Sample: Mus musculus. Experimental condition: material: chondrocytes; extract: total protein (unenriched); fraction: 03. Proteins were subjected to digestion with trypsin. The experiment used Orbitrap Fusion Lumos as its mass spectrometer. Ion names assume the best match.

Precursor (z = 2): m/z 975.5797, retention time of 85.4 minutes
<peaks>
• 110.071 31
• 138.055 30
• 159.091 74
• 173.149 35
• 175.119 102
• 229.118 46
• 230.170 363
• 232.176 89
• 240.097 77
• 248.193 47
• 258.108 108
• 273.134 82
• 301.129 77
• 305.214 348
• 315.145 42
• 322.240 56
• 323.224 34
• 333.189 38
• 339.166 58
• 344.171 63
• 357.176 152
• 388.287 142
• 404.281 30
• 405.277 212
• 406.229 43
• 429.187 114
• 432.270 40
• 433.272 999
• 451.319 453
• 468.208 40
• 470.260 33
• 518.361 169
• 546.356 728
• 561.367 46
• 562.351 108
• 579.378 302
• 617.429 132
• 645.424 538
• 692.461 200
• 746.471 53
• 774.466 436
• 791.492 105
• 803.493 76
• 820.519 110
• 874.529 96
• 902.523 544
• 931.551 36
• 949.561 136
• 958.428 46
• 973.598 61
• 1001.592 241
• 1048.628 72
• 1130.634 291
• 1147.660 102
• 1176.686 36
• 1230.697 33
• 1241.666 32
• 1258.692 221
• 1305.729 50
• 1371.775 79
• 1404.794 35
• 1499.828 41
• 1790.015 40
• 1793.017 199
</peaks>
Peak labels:
* 451.319 = y1
* 579.378 = y2
* 692.461 = y3
* 820.519 = y4
* 949.561 = y5
* 1048.628 = y6
* 1176.686 = y7
* 1305.729 = y8
* 1404.794 = y9
* 433.272 = b1
* 546.356 = b2
* 645.424 = b3
* 774.466 = b4
* 902.523 = b5
* 1001.592 = b6
* 1130.634 = b7
* 1258.692 = b8
* 1371.775 = b9
* 1499.828 = b10
* 561.367 = y2-H2O
* 562.351 = y2-NH3
* 803.493 = y4-NH3
* 931.551 = y5-H2O
* 1241.666 = b8-NH3
* 405.277 = a1
* 518.361 = a2
* 617.429 = a3
* 746.471 = a4
* 874.529 = a5
* 973.598 = a6
* 1230.697 = a8
* 229.118 = int(VE)
* 240.097 = int(EQ-H2O)
* 258.108 = int(EQ)
* 339.166 = int(VEQ-H2O)
* 357.176 = int(VEQ)
* 470.260 = int(LVEQ)
* 305.214 = cleaved tag
Proposed sequence: [+304.2071]-QLVEQVEQIQK[+304.2071], 0.99
Modified residues: a TMTpro tag on the N-terminus and a TMTpro tag on K11 | Chemical formula: C74[13C]14H150N18[15N]4O26 | Mass error: +0.3 ppm | Matched intensity: 78% | Backbone bonds with an ion: 10 of 10 | Source protein: Transmembrane emp24 domain-containing protein 9 (Tmed9, Q99KF1) | Residues: 170-180 | Observed mass: 1949.145 Da